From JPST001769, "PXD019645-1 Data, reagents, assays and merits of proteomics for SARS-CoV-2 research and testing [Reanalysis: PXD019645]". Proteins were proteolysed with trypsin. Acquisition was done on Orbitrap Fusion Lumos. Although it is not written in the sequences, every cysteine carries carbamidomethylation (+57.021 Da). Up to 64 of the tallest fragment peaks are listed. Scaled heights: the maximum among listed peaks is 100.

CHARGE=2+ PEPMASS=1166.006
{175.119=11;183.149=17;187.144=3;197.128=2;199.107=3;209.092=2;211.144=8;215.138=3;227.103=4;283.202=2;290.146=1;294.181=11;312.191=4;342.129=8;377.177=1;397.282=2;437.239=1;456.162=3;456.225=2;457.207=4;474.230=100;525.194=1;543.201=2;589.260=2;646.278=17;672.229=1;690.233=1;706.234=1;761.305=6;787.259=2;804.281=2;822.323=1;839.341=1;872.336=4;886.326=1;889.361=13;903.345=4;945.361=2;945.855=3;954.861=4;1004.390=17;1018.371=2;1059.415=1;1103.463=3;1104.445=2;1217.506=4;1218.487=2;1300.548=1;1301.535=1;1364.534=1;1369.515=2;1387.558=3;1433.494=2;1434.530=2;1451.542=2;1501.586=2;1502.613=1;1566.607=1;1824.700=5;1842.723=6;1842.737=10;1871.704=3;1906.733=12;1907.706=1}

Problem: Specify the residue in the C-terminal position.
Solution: Arginine, i.e. R.

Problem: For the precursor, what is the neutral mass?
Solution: With 1.00728 as the proton mass, (m/z − 1.00728) × 2 = 2329.997 Da.

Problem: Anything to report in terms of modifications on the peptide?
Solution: Yes, it bears oxidation on M10.

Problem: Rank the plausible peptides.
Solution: {"LTPLPEDNSM[Oxidation]NVDQDGDPSDR": "99%"}

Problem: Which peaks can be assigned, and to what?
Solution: {"y1": 175.119, "int. PL-CO": 183.149, "a2": 187.144, "b2-H2O": 197.128, "int. TP": 199.107, "int. PE-H2O": 209.092, "int. PL": 211.144, "b2": 215.138, "int. PE": 227.103, "y2": 290.146, "b3-H2O": 294.181, "b3": 312.191, "int. PED": 342.129, "y3": 377.177, "int. PLPE": 437.239, "y4-NH3": 457.207, "y4": 474.230, "int. PEDNS": 543.201, "y5": 589.260, "y6": 646.278, "y7": 761.305, "y8-NH3": 872.336, "y8": 889.361, "y17-NH3²⁺": 945.361, "y17-NH3²⁺+i": 945.855, "y9": 1004.390, "y10": 1103.463, "y11": 1217.506, "y12": 1364.534, "y13-NH3": 1434.530, "y17-CH4SO": 1842.737, "y17": 1906.733}

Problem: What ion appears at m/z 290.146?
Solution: The ion y2 gives the peak at m/z 290.146; it corresponds to the last 2 residues (DR), charge 1+.